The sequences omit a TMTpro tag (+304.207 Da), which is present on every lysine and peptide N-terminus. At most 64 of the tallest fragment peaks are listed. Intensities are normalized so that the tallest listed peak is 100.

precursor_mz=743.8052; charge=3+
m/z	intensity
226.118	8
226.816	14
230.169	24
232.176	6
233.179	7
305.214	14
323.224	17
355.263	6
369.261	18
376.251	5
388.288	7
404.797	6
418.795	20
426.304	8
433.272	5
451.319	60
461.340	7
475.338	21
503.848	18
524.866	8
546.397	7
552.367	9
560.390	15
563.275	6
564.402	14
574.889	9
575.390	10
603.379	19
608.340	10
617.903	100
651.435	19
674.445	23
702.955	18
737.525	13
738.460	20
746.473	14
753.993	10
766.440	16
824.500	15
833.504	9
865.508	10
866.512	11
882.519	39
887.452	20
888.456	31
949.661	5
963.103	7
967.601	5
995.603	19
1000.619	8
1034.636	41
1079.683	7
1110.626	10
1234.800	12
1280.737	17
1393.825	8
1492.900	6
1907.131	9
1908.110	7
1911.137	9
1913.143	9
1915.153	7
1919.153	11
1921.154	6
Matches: {"KVIGLDIGSSSIK": "confident"}
Share of listed intensity explained: 54%
Cleavages seen: 12 of 12
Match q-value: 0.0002
Organism: Bdellovibrio bacteriovorus
Measured neutral mass: 2228.394 Da
Fragment assignments: 305.214 tag ion; 369.261 b1 2+; 418.795 b2 2+; 451.319 y1; 475.338 b3 2+; 503.848 b4 2+; 560.390 b5 2+; 564.402 y2; 617.903 b6 2+; 651.435 y3; 674.445 b7 2+; 702.955 b8 2+; 738.460 y4; 746.473 b9 2+; 824.500 b11-H2O 2+; 833.504 b11 2+; 882.519 y6; 949.661 b3; 995.603 y7; 1110.626 y8; 1234.800 b6; 1280.737 y10; 1393.825 y11; 1492.900 y12

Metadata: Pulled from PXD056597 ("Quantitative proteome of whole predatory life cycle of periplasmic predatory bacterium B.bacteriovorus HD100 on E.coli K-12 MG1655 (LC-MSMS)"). Origin (species): Bdellovibrio bacteriovorus HD100. Digestion enzyme: trypsin. Instrument: Orbitrap Fusion Lumos.